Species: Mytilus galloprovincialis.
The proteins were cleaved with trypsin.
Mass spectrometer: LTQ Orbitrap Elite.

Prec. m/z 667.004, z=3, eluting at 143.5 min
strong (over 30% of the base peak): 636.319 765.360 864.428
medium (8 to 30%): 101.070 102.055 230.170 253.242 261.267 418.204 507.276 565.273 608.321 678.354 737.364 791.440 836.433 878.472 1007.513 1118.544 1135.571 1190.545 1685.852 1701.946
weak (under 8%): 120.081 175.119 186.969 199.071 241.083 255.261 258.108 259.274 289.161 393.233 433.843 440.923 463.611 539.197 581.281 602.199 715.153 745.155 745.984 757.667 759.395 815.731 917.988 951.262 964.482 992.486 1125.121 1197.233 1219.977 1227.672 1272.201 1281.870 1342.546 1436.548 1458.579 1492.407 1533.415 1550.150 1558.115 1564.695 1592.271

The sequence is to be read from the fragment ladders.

Precursor (3+) at m/z 667.004: neutral mass 1997.990 Da.

Series: y; read from: C-terminus; start: water plus a proton (19.018):
y1 175.119: +156.101 = R
y2 289.161: +114.042 = N
y3 418.204: +129.043 = E
y4 565.273: +147.069 = F
y5 678.354: +113.081 = L/I
y6 791.440: +113.086 = L/I
y7 878.472: +87.032 = S
y8 1007.513: +129.041 = E
y9 1135.571: +128.058 = Q
Step from the last y ion to MH+: 863.43 = an unresolved gap

Reading the b ions from the N-terminus, with a proton (1.007) as the start:
b1 393.233: +392.226 = Y with the terminal +229.16
b2 507.276: +114.043 = N
b3 636.319: +129.043 = E
b4 765.360: +129.041 = E
b5 864.428: +99.068 = V
b6 992.486: +128.058 = Q

Matched to [+229.1629]-YNEEVQESLIFENR, 1997.990 Da calc. Telling L from I takes more than these masses.

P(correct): 99%
Interpreted peaks: y1 at 175.119, y2 at 289.161, y3 at 418.204, y4 at 565.273, y5 at 678.354, y6 at 791.440, y7 at 878.472, y8 at 1007.513, y9 at 1135.571, b1 at 393.233, b2 at 507.276, b3 at 636.319, b4 at 765.360, b5 at 864.428, b6 at 992.486, y9-NH3 at 1118.544, b8-H2O at 1190.545, a3 at 608.321, a4 at 737.364, a5 at 836.433, int QE at 258.108, Q immonium at 101.070, E immonium at 102.055, F immonium at 120.081, intact tag at 230.170